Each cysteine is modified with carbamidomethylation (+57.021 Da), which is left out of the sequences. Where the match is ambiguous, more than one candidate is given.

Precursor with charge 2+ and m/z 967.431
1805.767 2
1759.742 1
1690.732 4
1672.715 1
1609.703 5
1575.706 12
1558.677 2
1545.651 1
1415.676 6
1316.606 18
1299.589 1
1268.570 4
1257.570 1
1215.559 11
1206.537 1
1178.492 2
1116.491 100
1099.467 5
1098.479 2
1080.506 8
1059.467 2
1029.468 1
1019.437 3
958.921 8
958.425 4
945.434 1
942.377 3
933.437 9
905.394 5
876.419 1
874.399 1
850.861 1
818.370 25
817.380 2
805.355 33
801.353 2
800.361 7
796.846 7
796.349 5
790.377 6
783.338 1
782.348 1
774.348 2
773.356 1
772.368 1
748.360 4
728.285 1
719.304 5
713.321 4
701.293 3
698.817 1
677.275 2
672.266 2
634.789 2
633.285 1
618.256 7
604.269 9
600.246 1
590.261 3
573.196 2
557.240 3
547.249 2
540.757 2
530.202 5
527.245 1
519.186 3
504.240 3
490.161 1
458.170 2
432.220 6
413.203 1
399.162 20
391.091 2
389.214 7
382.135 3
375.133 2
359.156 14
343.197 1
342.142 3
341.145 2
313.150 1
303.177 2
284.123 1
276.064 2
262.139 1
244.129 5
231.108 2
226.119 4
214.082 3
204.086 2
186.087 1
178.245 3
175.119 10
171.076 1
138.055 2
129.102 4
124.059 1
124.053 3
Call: KDN(deam)CVTVPNSGQEDVDR
Chance of being right: 99%
Elemental formula: C76H124N24O33S; Monoisotopic mass: 1932.8483 Da; Explained intensity: 61%; Cleavages seen: 14 of 16; Residues the ladder does not order: G11-Q12, V15-D16
Interpreted peaks: 1116.491: b10, 818.370: b7, 1316.606: y12, 359.156: b3, 1575.706: y14, 1215.559: y11, 175.119: y1, 958.921: precursor-NH3²⁺, 389.214: y3, 800.361: b7-H2O, 618.256: b5, 1415.676: y13, 790.377: a7, 244.129: b2, 1099.467: b10-NH3, 719.304: b6, 905.394: y8, 958.425: precursor-H2O²⁺, 1690.732: y15, 226.119: b2-H2O, 590.261: a5, 519.186: b4, 701.293: b6-H2O, 1019.437: y9, 504.240: y4, 341.145: b3-H2O, 391.091: DN(deam)C internal, 1098.479: b10-H2O, 276.064: N(deam)C internal, 1805.767: y16, 375.133: N(deam)CV internal, 1558.677: y14-NH3, 600.246: b5-H2O, 186.087: GQ internal, 1029.468: b9, 490.161: DN(deam)CV internal, 633.285: y5, 1545.651: b14, 1299.589: y12-NH3, 1759.742: b16, 1672.715: y15-H2O

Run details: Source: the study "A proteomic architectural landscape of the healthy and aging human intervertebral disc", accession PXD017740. Biological source: Homo sapiens. Sample details: material: intervertebral disc; extract: 4M guanidine hydrochloride extract, tryptic peptides; fraction: high pH reversed-phase fraction 2. Digestion protease: trypsin. Acquisition details: instrument Orbitrap Fusion Lumos, fragmentation HCD.